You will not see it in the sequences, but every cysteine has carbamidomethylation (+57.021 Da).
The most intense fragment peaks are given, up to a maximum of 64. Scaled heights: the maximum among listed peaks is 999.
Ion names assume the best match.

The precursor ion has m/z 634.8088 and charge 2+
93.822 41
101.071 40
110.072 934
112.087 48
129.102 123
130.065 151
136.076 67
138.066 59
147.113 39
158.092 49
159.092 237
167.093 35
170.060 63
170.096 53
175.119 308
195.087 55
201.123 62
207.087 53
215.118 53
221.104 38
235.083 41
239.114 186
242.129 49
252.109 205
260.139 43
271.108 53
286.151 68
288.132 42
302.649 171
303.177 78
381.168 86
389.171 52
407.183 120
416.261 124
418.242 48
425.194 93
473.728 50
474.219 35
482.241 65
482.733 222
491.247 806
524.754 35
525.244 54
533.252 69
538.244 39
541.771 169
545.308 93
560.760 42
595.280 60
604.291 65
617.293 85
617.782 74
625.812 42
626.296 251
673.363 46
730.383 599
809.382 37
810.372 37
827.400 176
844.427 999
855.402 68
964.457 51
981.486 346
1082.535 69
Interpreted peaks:
imm(Q): 101.071
imm(H): 110.072
imm(R-NH3): 112.087
y1-NH3: 158.092
imm(W): 159.092
y1: 175.119
int TH-H2O: 221.104
int TH: 239.114
int HN: 252.109
a2: 260.139
y2-NH3: 286.151
b2: 288.132
y2: 303.177
b3-H2O: 407.183
y3: 416.261
b3: 425.194
y8-H2O^2: 482.241
y8-NH3^2: 482.733
y8^2: 491.247
y9-NH3^2: 533.252
y9^2: 541.771
y4: 545.308
precursor-NH3^2: 626.296
y5: 673.363
y6: 730.383
y7-NH3: 827.400
y7: 844.427
y8-NH3: 964.457
y8: 981.486
y9: 1082.535
Putative IDs:
#1 WTHNGQELQR [high]
Modifications: none | Elemental formula: C54H81N19O17 | Calculated monoisotopic mass: 1267.6058 Da | Matched intensity: 76% | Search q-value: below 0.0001 | Protein's organism: Echinococcus multilocularis

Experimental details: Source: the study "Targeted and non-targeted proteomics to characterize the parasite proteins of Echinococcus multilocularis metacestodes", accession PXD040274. Derived from Echinococcus multilocularis. Conditions of this sample: material: metacestode vesicle tissue; method: nanoLC C18, Q Exactive, data-dependent label-free. The digesting enzyme was trypsin. MS2 fragmentation method: HCD.